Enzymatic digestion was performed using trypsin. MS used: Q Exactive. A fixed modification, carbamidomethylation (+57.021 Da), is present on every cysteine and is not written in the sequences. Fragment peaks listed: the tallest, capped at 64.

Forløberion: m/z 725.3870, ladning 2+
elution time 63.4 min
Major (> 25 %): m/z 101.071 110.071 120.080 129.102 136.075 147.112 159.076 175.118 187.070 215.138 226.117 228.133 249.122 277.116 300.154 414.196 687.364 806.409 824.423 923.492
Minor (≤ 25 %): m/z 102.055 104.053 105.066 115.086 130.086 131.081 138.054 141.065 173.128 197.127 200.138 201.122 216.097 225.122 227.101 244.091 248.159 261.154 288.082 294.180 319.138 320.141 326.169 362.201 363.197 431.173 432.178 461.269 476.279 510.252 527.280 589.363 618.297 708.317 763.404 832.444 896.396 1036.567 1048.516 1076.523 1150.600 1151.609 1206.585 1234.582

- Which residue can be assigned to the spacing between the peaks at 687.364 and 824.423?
  A residue mass of 137.059, that of histidine (H), matches the observed gap of 137.059.

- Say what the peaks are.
  129.102 y1-H2O+
687.364 y6+
147.112 y1+
187.070 b2+
414.196 b4+
824.423 y7+
110.071 imm H
300.154 b3+
923.492 y8+
159.076 a2+
806.409 y7-H2O+
130.086 y1-NH3+
261.154 y2+
527.280 b5+
362.201 y3+
763.404 b7+
1036.567 y9+
102.055 imm E
461.269 y4+
510.252 b5-NH3+
326.169 PEV internal

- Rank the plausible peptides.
  DALNLVHPEVTNK, probability 0.99

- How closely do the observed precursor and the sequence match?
  m/z (calc) = 725.3884; error = -2.0 ppm.

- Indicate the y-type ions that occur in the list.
  y1, y2, y3, y4, y6, y7, y8 and y9.

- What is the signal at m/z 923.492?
  m/z 923.492 corresponds to y8+, i.e. the last 8 residues (VHPEVTNK), charge 1+.

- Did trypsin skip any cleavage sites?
  No, none.